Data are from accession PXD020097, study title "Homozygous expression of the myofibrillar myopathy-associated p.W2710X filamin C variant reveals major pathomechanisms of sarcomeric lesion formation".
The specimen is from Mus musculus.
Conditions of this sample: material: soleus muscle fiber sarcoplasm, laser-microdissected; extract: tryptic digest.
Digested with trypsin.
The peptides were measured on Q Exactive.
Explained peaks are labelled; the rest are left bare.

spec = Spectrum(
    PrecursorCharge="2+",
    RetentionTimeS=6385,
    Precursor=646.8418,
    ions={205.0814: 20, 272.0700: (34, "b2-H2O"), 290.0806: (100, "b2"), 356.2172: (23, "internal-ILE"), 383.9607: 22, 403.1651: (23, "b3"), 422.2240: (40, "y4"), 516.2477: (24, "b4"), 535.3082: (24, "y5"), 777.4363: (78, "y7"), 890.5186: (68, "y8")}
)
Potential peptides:
#1 [Formyl]-TC[Carbamidomethyl]ILEILSSTK [very likely, 90%]
Modified residues: formylation on the N-terminus and carbamidomethylation on C2 | Calculated mass: 1291.6694 Da | Precursor error: -0.2 ppm | Bonds covered: 5 of 10 | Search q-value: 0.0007 | Species: Mus musculus | Neutral mass: 1291.669 Da | Stretches of unproven order: T1-C2, E5-I6, S8-K11